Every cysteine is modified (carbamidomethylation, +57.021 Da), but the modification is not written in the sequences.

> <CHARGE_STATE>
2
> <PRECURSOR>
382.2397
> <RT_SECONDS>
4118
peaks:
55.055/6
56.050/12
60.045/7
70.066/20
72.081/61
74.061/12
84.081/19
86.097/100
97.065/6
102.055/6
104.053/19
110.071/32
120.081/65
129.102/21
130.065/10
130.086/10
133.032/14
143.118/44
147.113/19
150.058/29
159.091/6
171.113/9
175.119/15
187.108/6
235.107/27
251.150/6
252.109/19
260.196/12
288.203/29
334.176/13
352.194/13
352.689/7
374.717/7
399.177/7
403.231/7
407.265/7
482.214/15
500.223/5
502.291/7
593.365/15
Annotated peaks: y1 (147.113), y2 (260.196), y3 (407.265), y5 (593.365), b2 (171.113), y1-H2O (129.102), y1-NH3 (130.086), a2 (143.118), int(VS) (187.108), int(SVF) (334.176), imm(S) (60.045), imm(V) (72.081), imm(K-NH3) (84.081), imm(L/I) (86.097), imm(F) (120.081)
Best match: AVSVFLK (leaning) / GISVFLK (doubtful)
Observed mass: 762.465 Da

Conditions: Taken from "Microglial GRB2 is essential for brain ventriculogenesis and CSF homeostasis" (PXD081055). Origin (species): Mus musculus. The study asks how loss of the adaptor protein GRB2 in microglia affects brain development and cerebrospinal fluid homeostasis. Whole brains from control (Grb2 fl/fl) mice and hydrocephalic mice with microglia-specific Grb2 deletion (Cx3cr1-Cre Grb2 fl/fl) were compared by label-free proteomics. The sample: material: whole brain; genotype: wild type (Grb2 fl/fl control). Proteolysis: trypsin. Instrument: Q Exactive Plus, HCD.